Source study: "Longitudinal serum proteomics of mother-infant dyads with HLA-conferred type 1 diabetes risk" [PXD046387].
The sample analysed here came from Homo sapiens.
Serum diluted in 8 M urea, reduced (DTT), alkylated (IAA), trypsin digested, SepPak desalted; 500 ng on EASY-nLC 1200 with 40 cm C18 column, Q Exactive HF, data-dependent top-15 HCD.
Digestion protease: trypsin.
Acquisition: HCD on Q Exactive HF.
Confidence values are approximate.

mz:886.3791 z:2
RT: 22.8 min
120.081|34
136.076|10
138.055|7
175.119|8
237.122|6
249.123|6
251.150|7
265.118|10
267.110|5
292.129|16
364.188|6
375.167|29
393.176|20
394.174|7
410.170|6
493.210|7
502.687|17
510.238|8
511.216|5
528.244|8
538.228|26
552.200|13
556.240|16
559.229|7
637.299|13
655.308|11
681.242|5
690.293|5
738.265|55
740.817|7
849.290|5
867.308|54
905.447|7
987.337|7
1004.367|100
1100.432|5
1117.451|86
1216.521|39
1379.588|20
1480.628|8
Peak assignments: 1004.367: y8+; 1117.451: y9+; 738.265: y6+; 867.308: y7+; 1216.521: y10+; 120.081: F immonium; 375.167: b4-H2O+; 538.228: b5-H2O+; 393.176: b4+; 1379.588: y11+; 502.687: y8++; 556.240: b5+; 292.129: b3+; 552.200: y4+; 637.299: b6-H2O+; 655.308: b6+; 265.118: TY internal; 136.076: Y immonium; 528.244: a5+; 175.119: y1+; 1480.628: y12+; 251.150: LH internal; 905.447: b8+; 987.337: y8-NH3+; 740.817: y12++; 559.229: y9++; 249.123: FT internal; 237.122: TY-CO internal; 364.188: TYV internal; 1100.432: y9-NH3+; 690.293: y11++; 267.110: HE internal; 681.242: y5+; 849.290: y7-H2O+
Top candidate: SGFTYVLHEGEC(+57.02)C(+57.02)GR
P(correct): 0.99
Monoisotopic mass: 1770.7454 Da
Precursor error: -1.0 ppm
Cleavages seen: 10 of 14
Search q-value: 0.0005
Protein match: von Willebrand factor (VWF, P04275)
Protein positions: 2479-2493
Taxon: Homo sapiens
Stretches of unproven order: S1-F3, C12-G14